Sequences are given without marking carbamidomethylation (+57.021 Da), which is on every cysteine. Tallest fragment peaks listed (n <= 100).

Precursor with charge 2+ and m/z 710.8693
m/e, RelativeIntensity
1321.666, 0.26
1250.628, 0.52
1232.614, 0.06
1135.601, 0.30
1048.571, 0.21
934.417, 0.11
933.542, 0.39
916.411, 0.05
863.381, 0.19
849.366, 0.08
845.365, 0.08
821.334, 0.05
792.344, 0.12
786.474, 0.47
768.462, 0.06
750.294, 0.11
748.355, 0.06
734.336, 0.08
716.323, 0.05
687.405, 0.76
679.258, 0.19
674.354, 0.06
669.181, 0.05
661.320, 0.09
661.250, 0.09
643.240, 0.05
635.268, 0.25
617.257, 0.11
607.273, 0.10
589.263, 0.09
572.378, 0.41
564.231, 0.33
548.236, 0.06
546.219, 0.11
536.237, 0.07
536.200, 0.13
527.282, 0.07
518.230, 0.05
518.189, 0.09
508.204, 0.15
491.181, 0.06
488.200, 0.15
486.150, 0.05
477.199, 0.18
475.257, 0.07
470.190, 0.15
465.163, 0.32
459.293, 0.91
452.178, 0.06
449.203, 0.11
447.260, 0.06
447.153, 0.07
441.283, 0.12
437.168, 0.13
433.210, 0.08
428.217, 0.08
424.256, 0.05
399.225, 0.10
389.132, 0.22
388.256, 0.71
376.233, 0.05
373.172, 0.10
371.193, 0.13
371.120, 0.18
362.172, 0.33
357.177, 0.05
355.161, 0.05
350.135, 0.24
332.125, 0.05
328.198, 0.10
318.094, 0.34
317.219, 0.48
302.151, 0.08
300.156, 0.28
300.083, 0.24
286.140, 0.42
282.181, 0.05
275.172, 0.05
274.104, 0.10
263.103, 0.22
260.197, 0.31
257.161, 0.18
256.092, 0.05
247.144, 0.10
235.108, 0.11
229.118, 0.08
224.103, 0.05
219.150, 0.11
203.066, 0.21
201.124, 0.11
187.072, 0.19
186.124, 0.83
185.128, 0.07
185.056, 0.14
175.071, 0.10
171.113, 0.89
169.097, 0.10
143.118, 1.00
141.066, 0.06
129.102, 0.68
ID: VADSDFVDIAAGKL, 99%
Modified residues: none
Formula: C63H101N15O22
Theoretical neutral mass: 1419.7246 Da
Cleavage: one end was not made by the enzyme
Peaks accounted for: y2 at 260.197, y3 at 317.219, y4 at 388.256, y5 at 459.293, y6 at 572.378, y7 at 687.405, y8 at 786.474, y9 at 933.542, y10 at 1048.571, y11 at 1135.601, y12 at 1250.628, y13 at 1321.666, b2 at 171.113, b3 at 286.140, b4 at 373.172, b5 at 488.200, b6 at 635.268, b7 at 734.336, b8 at 849.366, y8-18 at 768.462, y12-18 at 1232.614, b4-18 at 355.161, b5-18 at 470.190, b6-18 at 617.257, b7-18 at 716.323, a2 at 143.118, a6 at 607.273, internal DS-28 at 175.071, internal DS-18 at 185.056, internal IA at 185.128, internal GK at 186.124, internal AD at 187.072, internal DI-28 at 201.124, internal DS at 203.066, internal FV-28 at 219.150, internal DI at 229.118, internal DF-28 at 235.108, internal FV at 247.144, internal ADS-18 at 256.092, internal AGK at 257.161, internal DF at 263.103, internal ADS at 274.104, internal DSD-18 at 300.083, internal DIA at 300.156, internal DSD at 318.094, internal AAGK at 328.198, internal SDF-18 at 332.125, internal SDF at 350.135, internal DFV at 362.172, internal DIAA at 371.193, internal ADSD at 389.132, internal VDIA at 399.225, internal SDFV at 449.203, internal DSDF at 465.163, internal FVDI at 475.257, internal DFVD at 477.199

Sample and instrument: The origin of the sample is Caenorhabditis elegans. Experimental condition: strain: syp-4::ha(ie29); gfp::cosa-1(meIs8); genotype: HA-tagged SYP-4, GFP-tagged COSA-1; material: meiotic nuclei from germline; time: young adult (48 hours after L1); medium: peptone-enriched nematode growth medium with E. coli OP50; treatment: bait: anti-HA antibody (SYP-4::HA); extract: anti-HA immunoprecipitation, in-gel digestion. Digestion: chymotrypsin.